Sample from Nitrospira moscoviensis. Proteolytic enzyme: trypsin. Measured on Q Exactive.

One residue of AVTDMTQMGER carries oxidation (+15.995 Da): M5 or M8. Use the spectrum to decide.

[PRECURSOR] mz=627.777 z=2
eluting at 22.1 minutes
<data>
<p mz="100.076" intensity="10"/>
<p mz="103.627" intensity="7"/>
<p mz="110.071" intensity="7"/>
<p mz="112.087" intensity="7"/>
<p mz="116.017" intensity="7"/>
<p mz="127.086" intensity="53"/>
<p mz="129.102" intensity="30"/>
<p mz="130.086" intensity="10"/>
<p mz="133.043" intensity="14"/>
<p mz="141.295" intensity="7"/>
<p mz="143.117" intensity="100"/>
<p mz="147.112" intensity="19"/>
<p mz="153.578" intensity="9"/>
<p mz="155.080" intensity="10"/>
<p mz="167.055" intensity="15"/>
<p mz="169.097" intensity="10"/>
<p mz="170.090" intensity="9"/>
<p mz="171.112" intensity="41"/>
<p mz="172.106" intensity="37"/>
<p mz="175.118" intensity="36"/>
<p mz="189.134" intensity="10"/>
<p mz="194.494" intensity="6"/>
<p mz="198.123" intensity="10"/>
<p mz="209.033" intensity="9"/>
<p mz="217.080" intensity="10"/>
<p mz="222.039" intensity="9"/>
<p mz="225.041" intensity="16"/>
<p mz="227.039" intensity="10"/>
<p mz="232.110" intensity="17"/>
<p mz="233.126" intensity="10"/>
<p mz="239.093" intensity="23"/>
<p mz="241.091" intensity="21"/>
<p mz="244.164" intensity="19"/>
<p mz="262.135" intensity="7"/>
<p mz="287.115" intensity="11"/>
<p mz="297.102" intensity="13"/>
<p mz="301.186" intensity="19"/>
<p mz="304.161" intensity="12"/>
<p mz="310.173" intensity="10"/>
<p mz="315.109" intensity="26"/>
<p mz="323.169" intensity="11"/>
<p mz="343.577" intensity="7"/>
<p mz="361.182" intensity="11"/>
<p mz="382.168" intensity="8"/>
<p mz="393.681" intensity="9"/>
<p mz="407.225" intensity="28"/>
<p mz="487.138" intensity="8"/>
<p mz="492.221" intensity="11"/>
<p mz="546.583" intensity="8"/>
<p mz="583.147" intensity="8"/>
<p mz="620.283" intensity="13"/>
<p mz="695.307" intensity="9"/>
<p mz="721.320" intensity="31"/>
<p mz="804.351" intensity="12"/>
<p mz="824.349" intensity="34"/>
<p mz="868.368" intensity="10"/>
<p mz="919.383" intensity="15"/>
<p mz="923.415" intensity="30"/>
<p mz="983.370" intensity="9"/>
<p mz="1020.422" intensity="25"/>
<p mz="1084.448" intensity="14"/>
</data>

Site assignment: M5 (AVTDM(+15.99)TQMGER). Checked against y(4) at 492.221, y(5) at 620.283 and y(6) at 721.320: M5 fits, no fit for M8.

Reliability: probable, 90%
Peak labels:
112.087 → Imm-R-NH3
143.117 → a(2)
171.112 → b(2)
175.118 → y(1)
244.164 → a(3)
304.161 → y(2)
361.182 → y(3)
492.221 → y(4)
620.283 → y(5)
721.320 → y(6)
868.368 → y(7)